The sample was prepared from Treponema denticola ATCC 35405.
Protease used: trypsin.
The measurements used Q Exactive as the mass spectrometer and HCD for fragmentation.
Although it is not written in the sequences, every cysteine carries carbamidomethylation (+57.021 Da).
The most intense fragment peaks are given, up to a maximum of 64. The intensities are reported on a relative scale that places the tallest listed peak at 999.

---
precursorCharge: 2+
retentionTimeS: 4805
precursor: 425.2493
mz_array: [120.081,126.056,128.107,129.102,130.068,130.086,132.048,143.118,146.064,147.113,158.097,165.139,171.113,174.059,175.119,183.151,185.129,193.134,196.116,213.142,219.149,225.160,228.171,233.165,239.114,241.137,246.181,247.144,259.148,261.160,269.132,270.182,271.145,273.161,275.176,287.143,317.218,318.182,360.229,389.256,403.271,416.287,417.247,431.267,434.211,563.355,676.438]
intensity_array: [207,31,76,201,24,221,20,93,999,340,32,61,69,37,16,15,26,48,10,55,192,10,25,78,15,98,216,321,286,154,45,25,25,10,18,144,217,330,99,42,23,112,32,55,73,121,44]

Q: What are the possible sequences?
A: {"[+42.0106]-MLFVAVK": "85%", "another sequence or form": "15%"}

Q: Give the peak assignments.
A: immonium F (120.081) | y1-H2O+ (129.102) | y1-NH3+ (130.086) | int VA-CO (143.118) | a1+ (146.064) | y1+ (147.113) | int VA (171.113) | b1+ (174.059) | int FV-CO (219.149) | y2-H2O+ (228.171) | int LF-CO (233.165) | y2+ (246.181) | int FV (247.144) | a2+ (259.148) | int LF (261.160) | b2-H2O+ (269.132) | int VAV (270.182) | b2+ (287.143) | y3+ (317.218) | int FVA (318.182) | int LFV (360.229) | y4+ (416.287) | int FVAV (417.247) | int LFVA (431.267) | b3+ (434.211) | y5+ (563.355) | y6+ (676.438)

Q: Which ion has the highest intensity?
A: m/z 146.064 represents a1+, namely the first residue (M), charge 1+, minus CO.

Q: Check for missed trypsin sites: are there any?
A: The peptide contains none.

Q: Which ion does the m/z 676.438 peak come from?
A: m/z 676.438 = y6+; the last 6 residues (LFVAVK), charge 1+.

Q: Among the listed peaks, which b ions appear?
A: b1, b2 and b3.